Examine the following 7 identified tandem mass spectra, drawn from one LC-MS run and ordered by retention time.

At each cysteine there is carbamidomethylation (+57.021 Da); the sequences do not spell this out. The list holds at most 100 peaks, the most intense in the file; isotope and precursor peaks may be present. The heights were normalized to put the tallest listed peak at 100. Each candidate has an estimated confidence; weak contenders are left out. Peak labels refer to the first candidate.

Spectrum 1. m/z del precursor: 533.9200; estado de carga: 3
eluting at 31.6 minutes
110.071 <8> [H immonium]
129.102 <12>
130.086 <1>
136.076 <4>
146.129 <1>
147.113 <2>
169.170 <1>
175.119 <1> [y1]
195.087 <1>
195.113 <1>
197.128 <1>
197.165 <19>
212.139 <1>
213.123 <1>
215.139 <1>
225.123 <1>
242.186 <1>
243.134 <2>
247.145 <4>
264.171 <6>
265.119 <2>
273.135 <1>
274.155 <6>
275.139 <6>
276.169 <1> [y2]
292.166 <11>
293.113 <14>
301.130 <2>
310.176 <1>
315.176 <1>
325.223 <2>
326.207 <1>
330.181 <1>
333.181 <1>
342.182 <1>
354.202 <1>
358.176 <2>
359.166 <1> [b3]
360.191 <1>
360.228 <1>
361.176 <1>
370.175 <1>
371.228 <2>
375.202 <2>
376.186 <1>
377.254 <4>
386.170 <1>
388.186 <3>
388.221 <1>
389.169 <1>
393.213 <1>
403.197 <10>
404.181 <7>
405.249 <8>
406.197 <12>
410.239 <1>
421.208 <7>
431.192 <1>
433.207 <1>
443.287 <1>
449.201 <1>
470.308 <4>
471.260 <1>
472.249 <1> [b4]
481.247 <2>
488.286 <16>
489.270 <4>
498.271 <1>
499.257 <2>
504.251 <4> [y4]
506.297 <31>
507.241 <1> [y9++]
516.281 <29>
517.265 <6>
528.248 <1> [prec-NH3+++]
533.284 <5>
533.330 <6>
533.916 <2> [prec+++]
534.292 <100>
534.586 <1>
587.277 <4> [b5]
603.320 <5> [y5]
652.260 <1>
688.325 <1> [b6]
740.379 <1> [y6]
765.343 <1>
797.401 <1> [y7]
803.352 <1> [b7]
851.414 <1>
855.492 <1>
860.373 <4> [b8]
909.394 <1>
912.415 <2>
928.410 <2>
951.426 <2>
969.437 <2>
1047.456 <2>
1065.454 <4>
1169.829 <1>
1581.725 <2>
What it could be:
1. RSDIDTN[Deamidated]GHVNNTR, 90%
Molecular formula: C62H102N24O26 | Precursor mass error: -1.0 ppm | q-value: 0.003 | Stretches of unproven order: R1-D3

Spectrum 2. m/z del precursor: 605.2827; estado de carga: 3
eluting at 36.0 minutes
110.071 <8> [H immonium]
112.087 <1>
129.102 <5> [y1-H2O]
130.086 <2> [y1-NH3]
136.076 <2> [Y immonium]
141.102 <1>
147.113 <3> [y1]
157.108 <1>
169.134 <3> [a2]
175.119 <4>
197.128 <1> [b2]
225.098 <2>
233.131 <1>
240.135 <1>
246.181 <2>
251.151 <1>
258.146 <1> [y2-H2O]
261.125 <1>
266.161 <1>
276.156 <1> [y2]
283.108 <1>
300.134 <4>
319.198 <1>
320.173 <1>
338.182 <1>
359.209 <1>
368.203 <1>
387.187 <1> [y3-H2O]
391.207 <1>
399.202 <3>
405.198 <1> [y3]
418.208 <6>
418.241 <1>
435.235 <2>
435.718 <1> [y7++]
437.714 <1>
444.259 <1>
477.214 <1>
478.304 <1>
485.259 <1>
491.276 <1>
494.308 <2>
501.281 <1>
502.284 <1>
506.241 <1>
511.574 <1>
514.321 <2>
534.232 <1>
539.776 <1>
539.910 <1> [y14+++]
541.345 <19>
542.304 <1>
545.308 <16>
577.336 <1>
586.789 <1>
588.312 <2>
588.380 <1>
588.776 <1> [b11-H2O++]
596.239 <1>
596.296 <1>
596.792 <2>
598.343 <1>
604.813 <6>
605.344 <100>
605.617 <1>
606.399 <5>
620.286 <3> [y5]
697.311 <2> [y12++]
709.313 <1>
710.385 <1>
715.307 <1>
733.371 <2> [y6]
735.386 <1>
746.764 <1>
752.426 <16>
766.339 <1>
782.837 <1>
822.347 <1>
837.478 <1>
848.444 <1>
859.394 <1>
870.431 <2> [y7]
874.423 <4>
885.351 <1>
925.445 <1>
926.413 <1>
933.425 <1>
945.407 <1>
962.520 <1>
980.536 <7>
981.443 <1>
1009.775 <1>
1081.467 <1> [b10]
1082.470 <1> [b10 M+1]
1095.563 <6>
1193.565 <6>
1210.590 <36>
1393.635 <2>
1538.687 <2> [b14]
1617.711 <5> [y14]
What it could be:
1. PVSHGESSYHLSQEEK, 95%
Molecular formula: C77H116N22O29 | Precursor mass error: -0.9 ppm | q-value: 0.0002 | Stretches of unproven order: P1-V2, S3-H4, G5-Y9, S12-Q13

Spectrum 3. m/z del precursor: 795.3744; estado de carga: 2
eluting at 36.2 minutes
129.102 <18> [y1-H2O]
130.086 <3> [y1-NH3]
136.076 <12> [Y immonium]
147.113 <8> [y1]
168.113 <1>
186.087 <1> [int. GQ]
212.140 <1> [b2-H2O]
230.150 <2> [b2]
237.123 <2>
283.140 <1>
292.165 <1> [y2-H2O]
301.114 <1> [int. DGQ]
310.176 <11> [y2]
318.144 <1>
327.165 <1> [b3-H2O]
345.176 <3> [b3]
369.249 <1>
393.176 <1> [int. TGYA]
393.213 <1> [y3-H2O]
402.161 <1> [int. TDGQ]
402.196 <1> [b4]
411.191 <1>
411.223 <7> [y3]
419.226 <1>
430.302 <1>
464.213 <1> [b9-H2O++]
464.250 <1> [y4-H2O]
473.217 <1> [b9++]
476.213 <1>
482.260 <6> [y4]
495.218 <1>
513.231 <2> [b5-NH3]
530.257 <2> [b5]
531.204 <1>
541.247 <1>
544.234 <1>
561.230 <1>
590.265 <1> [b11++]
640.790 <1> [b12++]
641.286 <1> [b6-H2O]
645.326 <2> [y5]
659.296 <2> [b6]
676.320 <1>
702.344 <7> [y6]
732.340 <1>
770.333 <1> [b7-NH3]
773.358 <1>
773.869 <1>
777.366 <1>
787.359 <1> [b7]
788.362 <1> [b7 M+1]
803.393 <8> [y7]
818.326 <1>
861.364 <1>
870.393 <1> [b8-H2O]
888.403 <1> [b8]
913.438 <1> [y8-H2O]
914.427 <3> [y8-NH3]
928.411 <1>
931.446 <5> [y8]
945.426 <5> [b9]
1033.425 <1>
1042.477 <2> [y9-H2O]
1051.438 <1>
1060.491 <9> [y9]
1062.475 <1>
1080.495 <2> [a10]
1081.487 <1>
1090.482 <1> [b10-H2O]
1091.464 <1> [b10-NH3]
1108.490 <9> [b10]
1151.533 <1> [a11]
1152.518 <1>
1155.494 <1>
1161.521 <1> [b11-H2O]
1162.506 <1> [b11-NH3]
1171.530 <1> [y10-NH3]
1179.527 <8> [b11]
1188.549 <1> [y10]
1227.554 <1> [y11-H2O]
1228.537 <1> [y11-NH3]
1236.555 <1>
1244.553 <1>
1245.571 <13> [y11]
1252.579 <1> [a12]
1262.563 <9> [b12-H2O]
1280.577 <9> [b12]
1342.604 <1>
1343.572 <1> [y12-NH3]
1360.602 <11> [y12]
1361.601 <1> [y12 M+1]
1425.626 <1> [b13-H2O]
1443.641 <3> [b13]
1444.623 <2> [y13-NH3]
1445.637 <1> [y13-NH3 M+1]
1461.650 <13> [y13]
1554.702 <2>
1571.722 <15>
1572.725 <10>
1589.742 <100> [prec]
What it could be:
1. KTDGQEQTGYATYK, 99%
Molecular formula: C68H104N18O26 | Precursor mass error: -1.7 ppm | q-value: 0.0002 | Termini: one end was not made by the enzyme | Stretches of unproven order: none

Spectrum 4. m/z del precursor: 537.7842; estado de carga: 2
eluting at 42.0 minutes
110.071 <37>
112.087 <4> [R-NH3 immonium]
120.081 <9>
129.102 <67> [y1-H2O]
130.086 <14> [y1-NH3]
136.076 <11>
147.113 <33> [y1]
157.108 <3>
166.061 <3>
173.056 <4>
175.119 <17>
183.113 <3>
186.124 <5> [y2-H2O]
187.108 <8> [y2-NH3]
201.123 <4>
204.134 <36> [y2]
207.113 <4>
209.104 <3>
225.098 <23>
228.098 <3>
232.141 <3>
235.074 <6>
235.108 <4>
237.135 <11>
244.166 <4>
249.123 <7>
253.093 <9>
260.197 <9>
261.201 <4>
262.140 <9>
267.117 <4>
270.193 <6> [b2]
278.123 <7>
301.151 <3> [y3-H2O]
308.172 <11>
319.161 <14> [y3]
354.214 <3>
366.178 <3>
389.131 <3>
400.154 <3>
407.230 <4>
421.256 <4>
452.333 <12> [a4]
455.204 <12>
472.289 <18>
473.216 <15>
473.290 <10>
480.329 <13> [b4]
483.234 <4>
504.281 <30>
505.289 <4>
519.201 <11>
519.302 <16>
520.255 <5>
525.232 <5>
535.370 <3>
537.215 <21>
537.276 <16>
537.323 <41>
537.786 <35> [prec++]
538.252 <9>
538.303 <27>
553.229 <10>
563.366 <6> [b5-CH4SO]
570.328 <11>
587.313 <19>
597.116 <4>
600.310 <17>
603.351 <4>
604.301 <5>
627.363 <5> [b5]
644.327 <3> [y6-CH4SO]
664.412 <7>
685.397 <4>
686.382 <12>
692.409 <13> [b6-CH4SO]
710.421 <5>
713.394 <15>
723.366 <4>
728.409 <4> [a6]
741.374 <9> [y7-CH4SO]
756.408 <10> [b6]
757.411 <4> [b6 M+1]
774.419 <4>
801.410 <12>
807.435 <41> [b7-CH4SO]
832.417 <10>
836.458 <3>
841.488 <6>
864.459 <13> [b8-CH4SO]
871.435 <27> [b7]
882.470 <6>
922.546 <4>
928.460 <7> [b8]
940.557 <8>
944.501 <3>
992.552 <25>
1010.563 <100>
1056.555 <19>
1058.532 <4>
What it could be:
1. RLPIM[Oxidation]EN[Deamidated]GK, 99%
Molecular formula: C45H79N13O15S | Precursor mass error: -0.1 ppm | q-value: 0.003 | Stretches of unproven order: R1-L2, P3-I4

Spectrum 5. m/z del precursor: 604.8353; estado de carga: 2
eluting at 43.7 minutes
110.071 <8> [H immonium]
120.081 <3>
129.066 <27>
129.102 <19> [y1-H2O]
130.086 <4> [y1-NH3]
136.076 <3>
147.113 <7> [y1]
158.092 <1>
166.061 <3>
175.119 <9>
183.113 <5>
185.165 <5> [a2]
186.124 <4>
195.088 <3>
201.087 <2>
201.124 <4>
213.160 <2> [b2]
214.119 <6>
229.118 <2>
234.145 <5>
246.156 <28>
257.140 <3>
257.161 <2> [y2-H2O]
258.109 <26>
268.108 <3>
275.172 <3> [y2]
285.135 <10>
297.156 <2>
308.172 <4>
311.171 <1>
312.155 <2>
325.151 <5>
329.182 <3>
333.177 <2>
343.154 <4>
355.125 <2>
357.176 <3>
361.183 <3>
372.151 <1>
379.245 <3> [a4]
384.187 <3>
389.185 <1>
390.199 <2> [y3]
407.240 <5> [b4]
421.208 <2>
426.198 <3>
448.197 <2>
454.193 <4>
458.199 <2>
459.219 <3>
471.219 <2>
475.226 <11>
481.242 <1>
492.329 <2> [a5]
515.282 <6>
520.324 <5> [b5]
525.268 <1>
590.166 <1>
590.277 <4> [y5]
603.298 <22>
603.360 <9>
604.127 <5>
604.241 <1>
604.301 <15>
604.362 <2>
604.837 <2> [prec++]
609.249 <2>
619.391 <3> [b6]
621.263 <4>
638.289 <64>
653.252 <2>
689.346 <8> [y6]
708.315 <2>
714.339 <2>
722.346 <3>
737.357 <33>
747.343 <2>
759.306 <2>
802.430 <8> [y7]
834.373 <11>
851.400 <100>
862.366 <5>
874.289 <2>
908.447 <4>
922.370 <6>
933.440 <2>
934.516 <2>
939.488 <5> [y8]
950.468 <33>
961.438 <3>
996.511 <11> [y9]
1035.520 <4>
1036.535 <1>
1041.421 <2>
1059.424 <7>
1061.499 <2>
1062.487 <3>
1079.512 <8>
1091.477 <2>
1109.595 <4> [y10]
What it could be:
1. VLGHLVAEDQK, 90%
Molecular formula: C53H89N15O17 | Precursor mass error: -0.0 ppm | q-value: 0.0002 | Termini: one end was not made by the enzyme | Stretches of unproven order: A7-E8

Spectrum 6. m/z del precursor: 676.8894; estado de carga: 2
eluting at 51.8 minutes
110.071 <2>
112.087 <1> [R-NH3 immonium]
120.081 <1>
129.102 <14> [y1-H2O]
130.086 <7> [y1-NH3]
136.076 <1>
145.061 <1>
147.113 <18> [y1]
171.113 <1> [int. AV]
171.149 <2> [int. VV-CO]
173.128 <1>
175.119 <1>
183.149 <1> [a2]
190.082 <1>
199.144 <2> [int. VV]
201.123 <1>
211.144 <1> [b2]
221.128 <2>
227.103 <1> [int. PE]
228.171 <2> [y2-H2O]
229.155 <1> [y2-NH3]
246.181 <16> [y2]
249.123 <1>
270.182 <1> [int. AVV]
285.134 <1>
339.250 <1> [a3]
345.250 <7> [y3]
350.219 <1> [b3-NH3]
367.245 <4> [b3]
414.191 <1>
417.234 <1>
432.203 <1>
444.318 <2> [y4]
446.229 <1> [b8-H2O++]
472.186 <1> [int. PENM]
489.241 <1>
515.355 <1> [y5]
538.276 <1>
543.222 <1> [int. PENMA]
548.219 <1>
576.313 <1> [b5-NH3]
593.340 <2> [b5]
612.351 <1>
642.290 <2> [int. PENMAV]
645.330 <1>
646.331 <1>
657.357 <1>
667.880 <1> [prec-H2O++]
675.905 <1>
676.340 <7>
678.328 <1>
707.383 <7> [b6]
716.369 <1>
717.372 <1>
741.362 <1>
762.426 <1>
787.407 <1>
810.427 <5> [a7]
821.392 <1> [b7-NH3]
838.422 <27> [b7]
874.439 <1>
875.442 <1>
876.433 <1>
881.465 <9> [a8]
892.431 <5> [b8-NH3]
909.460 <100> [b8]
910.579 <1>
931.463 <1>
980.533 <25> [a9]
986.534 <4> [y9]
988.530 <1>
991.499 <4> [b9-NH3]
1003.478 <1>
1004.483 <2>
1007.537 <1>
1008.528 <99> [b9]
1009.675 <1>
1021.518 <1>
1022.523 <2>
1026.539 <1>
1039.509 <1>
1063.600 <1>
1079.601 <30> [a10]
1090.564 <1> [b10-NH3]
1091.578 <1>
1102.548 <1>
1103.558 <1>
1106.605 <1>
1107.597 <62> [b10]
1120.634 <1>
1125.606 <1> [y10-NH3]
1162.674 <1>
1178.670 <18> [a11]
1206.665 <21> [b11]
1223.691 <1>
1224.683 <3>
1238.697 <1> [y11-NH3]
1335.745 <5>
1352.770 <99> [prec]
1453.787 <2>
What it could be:
1. PLRPENMAVVVK, 99%
Molecular formula: C60H105N17O16S | Precursor mass error: -0.3 ppm | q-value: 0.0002 | Stretches of unproven order: P1-L2, P4-E5

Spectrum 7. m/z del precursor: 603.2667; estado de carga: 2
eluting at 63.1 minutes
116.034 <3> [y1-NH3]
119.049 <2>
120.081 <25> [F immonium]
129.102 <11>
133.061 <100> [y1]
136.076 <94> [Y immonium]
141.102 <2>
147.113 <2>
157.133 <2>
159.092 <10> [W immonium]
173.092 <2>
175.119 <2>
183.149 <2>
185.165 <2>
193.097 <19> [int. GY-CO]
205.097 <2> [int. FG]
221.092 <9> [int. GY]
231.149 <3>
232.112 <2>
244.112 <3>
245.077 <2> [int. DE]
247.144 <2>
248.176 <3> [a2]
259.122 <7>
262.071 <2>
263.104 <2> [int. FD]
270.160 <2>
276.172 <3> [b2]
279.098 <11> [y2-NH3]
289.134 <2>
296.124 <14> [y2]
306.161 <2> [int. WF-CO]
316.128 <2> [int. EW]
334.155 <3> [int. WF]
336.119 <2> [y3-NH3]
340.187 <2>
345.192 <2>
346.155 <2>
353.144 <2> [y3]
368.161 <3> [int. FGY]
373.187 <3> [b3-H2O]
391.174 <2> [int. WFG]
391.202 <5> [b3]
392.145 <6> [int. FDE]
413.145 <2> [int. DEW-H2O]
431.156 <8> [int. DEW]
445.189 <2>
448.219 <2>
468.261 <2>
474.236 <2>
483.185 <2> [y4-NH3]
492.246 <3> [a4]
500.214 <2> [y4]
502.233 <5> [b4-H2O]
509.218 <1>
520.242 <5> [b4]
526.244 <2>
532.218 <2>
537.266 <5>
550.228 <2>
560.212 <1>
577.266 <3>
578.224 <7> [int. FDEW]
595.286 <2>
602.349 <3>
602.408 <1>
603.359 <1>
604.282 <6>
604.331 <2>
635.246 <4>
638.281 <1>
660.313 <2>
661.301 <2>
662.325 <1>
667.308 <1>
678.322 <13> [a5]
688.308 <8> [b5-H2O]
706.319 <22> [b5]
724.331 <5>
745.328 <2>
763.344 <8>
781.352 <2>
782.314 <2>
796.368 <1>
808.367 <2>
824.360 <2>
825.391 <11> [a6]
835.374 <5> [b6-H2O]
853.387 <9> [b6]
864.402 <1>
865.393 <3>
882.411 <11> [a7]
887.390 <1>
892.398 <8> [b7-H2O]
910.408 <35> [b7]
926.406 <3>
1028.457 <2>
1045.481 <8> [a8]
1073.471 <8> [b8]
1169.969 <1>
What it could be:
1. KFDEWFGYN, 99%
Molecular formula: C59H72N12O16 | Precursor mass error: -0.1 ppm | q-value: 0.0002 | Termini: one end was not made by the enzyme | Stretches of unproven order: K1-F2

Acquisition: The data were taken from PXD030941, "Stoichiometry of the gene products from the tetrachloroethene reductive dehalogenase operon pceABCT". Cell-free extracts and soluble and membrane fractions from cultures grown on H2 with tetrachloroethene were analysed by discovery shotgun proteomics. These runs guided peptide selection for a targeted, heavy-peptide quantification. The digest was prepared with trypsin. Instrument: Orbitrap Exploris 480.